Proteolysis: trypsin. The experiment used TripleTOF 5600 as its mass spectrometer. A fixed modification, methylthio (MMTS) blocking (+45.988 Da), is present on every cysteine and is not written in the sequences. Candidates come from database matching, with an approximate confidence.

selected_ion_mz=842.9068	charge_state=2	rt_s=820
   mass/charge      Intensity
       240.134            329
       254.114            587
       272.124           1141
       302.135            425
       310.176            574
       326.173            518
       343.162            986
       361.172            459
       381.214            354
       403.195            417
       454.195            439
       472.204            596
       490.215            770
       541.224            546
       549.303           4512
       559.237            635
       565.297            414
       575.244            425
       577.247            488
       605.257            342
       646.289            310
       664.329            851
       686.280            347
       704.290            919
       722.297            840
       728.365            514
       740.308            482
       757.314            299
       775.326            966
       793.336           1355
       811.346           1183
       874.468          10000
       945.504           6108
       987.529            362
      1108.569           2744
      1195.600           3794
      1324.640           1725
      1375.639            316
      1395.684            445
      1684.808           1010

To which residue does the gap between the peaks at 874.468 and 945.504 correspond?
The spacing comes out at 71.036. That corresponds to alanine (A), residue mass 71.037.

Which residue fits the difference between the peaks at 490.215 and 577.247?
The gap is 87.032, which matches serine (S), residue mass 87.032.

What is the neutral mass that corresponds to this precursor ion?
A neutral mass of 1683.799 Da follows from (m/z − 1.00728) × 2.

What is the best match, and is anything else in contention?
1) STTAESYAPIDPAAYK (confidence 0.99)

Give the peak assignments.
310.176 (y2 +YK) | 381.214 (y3 +A) | 549.303 (y5 +PA) | 664.329 (y6 +D) | 874.468 (y8 +PI) | 945.504 (y9 +A) | 1108.569 (y10 +Y) | 1195.600 (y11 +S) | 1324.640 (y12 +E) | 1395.684 (y13 +A) | 361.172 (b4) | 490.215 (b5 +E) | 577.247 (b6 +S) | 740.308 (b7 +Y) | 811.346 (b8 +A) | 1375.639 (b14) | 272.124 (b3-H2O) | 343.162 (b4-H2O) | 472.204 (b5-H2O) | 559.237 (b6-H2O) | 722.297 (b7-H2O) | 793.336 (b8-H2O) | 1684.808 (parent) | 240.134 (int. PAA) | 302.135 (int. TAE) | 326.173 (int. PID) | 403.195 (int. PAAY) | 565.297 (int. PIDPAA)

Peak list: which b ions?
b4, b5, b6, b7, b8 and b14.

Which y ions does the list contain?
y2, y3, y5, y6, y8, y9, y10, y11, y12 and y13.